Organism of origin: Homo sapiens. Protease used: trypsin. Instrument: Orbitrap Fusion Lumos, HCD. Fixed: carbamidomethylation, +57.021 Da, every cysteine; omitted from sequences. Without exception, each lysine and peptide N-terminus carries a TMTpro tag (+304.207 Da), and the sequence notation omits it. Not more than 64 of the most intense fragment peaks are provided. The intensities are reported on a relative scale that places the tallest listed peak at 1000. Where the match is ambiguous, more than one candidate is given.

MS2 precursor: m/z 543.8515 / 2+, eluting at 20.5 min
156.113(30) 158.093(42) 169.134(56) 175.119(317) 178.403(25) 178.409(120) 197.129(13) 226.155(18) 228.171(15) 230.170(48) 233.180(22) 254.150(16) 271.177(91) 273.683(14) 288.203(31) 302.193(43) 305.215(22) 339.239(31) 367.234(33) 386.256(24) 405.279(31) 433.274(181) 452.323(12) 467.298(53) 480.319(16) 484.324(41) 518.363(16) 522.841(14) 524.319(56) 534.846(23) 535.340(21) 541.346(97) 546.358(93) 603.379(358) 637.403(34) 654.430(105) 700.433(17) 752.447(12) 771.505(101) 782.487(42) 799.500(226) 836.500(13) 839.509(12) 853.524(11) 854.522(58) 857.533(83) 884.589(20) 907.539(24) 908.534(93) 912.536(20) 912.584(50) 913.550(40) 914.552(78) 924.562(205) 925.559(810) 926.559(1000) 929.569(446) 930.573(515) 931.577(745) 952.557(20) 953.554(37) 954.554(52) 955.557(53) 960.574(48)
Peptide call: QLGPVLR 99%
Precursor error: +0.3 ppm | Bonds covered: 6 of 6 | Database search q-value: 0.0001 | Taxon: Homo sapiens | Precursor neutral mass: 1085.688 Da | Order not fixed by the main ion series: none
Assignments: y1-NH3 at 158.093, y1 at 175.119, int GPV at 254.150, y5(2+) at 271.177, y2 at 288.203, intact tag at 305.215, int LGPV at 367.234, a1 at 405.279, b1 at 433.274, y4-NH3 at 467.298, y4 at 484.324, a2 at 518.363, y5-NH3 at 524.319, precursor-H2O(2+) at 534.846, precursor-NH3(2+) at 535.340, y5 at 541.346, b2 at 546.358, b3 at 603.379, y6-NH3 at 637.403, y6 at 654.430, b4 at 700.433, a5 at 771.505, b5 at 799.500, a6 at 884.589, b6 at 912.584